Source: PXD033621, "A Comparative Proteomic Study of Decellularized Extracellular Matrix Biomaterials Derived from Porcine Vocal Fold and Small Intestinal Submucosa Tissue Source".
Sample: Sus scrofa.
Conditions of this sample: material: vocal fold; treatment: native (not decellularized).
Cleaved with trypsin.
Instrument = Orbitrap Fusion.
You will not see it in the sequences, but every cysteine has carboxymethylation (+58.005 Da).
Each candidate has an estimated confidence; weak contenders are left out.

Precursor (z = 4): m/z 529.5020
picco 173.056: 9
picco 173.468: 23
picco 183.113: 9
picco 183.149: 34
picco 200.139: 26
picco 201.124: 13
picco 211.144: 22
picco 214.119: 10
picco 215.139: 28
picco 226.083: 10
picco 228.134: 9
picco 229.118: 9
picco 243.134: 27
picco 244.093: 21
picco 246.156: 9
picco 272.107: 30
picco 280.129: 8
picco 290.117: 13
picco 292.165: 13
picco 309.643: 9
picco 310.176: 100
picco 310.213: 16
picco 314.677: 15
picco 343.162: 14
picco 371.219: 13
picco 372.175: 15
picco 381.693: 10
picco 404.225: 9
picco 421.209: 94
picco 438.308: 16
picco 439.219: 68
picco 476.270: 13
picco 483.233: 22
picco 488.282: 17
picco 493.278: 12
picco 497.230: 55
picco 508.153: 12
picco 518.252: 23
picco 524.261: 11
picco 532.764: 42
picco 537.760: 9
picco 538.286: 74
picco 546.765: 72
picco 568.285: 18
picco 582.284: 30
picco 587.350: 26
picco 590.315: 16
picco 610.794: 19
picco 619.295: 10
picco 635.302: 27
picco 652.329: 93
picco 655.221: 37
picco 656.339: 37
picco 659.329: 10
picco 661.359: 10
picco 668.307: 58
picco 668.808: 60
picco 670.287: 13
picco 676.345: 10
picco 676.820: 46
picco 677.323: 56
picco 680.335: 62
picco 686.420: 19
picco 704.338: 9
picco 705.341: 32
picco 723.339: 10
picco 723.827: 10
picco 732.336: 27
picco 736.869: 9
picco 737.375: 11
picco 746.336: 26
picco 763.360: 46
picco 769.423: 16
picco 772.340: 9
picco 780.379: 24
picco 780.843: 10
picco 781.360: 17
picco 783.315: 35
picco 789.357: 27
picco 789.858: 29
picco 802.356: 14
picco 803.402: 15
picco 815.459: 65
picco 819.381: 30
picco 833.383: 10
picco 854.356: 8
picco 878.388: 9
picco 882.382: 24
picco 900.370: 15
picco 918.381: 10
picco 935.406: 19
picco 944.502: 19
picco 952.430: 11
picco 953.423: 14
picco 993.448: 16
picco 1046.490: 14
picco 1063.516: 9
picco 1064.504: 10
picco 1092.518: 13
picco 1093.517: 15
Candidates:
1. CKGCFKPIVAGDQNVEYK: 99%
Mods: only the fixed ones; Molecular formula: C92H143N23O30S2; Precursor mass error: -1.1 ppm; Matched intensity: 55%; Cleavages seen: 13 of 17; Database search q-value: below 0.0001; Order taken from the database: C1-K2, G3-C4, P7-I8, Y17-K18
Annotated peaks:
m/z 310.176: y2
m/z 439.219: y3
m/z 538.286: y4
m/z 652.329: y5
m/z 952.430: y8
m/z 290.117: b2
m/z 508.153: b4
m/z 655.221: b5
m/z 783.315: b6
m/z 993.448: b8
m/z 497.230: b8++
m/z 1092.518: b9
m/z 546.765: b9++
m/z 582.284: b10++
m/z 610.794: b11++
m/z 668.307: b12++
m/z 732.336: b13++
m/z 789.357: b14++
m/z 292.165: y2-H2O
m/z 421.209: y3-H2O
m/z 635.302: y5-NH3
m/z 763.360: y6-NH3
m/z 381.693: y6-H2O++
m/z 878.388: y7-NH3
m/z 935.406: y8-NH3
m/z 272.107: b2-H2O
m/z 537.760: b9-H2O++
m/z 723.827: b13-NH3++
m/z 780.843: b14-NH3++
m/z 173.056: int(GD)
m/z 183.149: int(PI-CO)
m/z 201.124: int(VE-CO)
m/z 211.144: int(PI)
m/z 214.119: int(NV)
m/z 228.134: int(VAG)
m/z 229.118: int(VE)
m/z 244.093: int(DQ)
m/z 310.213: int(PIV)
m/z 343.162: int(NVE)
m/z 438.308: int(KPIV)
m/z 668.808: b12++ isotope
m/z 789.858: b14++ isotope
m/z 1093.517: b9 isotope
Probably mixed in: IEEVVLEAR (2+, m/z 529.30): b2 243.134, y2 246.156, b3 372.175, y4 488.282, y5 587.350, y6 686.420, y7 815.459, y8 944.502